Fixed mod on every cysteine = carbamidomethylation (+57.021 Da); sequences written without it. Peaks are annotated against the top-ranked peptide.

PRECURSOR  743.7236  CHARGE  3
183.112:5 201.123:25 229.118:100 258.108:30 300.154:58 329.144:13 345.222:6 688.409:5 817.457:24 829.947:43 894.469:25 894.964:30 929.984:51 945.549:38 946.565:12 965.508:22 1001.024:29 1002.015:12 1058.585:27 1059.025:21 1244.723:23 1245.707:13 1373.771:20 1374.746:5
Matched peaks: 345.22 is y3+ +GLR, 688.41 is y6+ +LMV, 817.46 is y7+ +E, 945.55 is y8+ +K, 1244.72 is y10+ +WL, 1373.77 is y11+ +E, 829.95 is y14++ +GDI, 894.47 is y15++ +E, 929.98 is y16++ +A, 965.51 is y17++ +A, 1001.02 is y18++ +A, 229.12 is b2+ +ID, 300.15 is b3+ +A, 201.12 is a2+, 258.11 is DAA internal, 329.14 is DAAA internal, 894.96 is y15++ M+1
What it could be: {"IDAAAEGDIEWLKELMVGLR": 0.99}
Modifications: none
Elemental formula: C99H161N25O31S
Theoretical neutral mass: 2228.1511 Da
Cleavages seen: 11 of 19
Protein: Valine--tRNA ligase (valS, Q88P76)
Taxon: Pseudomonas putida
Residues the ladder does not order: I1-D2, G7-I9, W11-L12, L15-V17, G18-R20

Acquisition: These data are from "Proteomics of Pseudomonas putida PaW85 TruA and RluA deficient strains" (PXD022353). Sampled organism(s): Pseudomonas putida KT2440. Sample details: strain: PaW85 (KT2440 isogenic); material: whole cells; genotype: wild type; medium: M9 glucose + casamino acids; time: mid-log phase. Enzymatic digestion was performed using trypsin. Analysis was carried out on LTQ Orbitrap XL.